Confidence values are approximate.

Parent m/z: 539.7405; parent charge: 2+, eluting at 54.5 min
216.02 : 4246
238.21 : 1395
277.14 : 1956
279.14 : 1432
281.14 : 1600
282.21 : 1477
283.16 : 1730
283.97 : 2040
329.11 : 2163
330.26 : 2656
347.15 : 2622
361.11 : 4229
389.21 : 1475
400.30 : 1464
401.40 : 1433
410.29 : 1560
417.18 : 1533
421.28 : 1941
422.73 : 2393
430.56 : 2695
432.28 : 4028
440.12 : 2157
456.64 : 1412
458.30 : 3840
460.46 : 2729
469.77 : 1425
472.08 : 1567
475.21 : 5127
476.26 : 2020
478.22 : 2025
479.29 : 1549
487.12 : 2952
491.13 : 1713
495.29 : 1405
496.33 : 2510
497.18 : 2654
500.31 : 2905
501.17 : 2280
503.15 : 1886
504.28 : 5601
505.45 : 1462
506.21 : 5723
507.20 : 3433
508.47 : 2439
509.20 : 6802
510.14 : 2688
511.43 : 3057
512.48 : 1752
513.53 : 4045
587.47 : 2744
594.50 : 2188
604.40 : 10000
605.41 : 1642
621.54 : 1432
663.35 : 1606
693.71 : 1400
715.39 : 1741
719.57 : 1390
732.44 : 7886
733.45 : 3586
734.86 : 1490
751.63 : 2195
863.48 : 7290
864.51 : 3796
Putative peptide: TNMQENWR [99%]
Mods: none; Matched intensity: 34%; Bond coverage: 4 of 7; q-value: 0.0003; Observed mass: 1077.466 Da
Assignments: 361.11 y2, 604.40 y4, 732.44 y5, 863.48 y6, 432.28 y6++, 216.02 b2, 347.15 b3, 329.11 b3-H2O, 330.26 b3-NH3, 475.21 y3 or b4, 605.41 y4 M+1, 733.45 y5 M+1, 864.51 y6 M+1

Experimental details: Species in the dataset: Triticum aestivum and [Pennisetum] glaucum subsp. monodii. Experimental condition: extract: total protein, SDS-PAGE pre-fractionated, in-gel tryptic digest. The proteins had been digested by trypsin. Mass spectrometer: LTQ Orbitrap Elite. Fragmentation method: CID. Fragments were measured at unit resolution, so match them within 0.5 m/z.